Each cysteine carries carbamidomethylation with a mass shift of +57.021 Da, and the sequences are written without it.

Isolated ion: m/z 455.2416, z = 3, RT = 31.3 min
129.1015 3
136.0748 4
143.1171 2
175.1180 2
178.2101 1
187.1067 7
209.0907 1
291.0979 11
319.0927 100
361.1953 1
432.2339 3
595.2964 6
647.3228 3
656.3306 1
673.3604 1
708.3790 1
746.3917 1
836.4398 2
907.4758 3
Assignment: DVNKAQIYAWR
Confidence: confident
Monoisotopic mass: 1362.7044 Da | Error: -1.1 ppm | Intensity explained: 19% | Source protein: Ribonucleoside-diphosphate reductase subunit alpha 1 (nrdE1, P0CG99) | Protein positions: 683-693 | Species: Mycolicibacterium smegmatis | Order taken from the database: D1-K4
Ions assigned:
129.1015 3 ?
136.0748 4 imm Y
143.1171 2 ?
175.1180 2 y1
178.2101 1 ?
187.1067 7 a2
209.0907 1 ?
291.0979 11 ?
319.0927 100 ?
361.1953 1 y2
432.2339 3 y3
595.2964 6 y4
647.3228 3 ?
656.3306 1 b6
673.3604 1 ?
708.3790 1 y5
746.3917 1 ?
836.4398 2 y6
907.4758 3 y7

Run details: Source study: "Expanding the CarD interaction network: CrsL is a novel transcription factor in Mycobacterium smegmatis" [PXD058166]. The sample analysed here came from Mycolicibacterium smegmatis. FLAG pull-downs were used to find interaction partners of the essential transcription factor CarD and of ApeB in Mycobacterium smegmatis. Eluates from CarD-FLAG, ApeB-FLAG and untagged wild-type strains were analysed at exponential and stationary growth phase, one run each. Anti-FLAG M2 resin immunoprecipitation from lysates, elution with 3x FLAG peptide, tryptic digestion; nanoLC on Acclaim PepMap100 50 cm column coupled to Orbitrap Fusion Lumos, label-free. The sample: material: cells; genotype: CarD-FLAG; treatment: anhydrotetracycline induction; dose: 1 ng/mL anhydrotetracycline; time: stationary phase (24 h); medium: Middlebrook 7H9 with 0.2% glycerol and 0.05% Tween 80; extract: anti-FLAG immunoprecipitation eluate. The digesting enzyme was trypsin. Spectra from Orbitrap Fusion Lumos, fragmentation method HCD.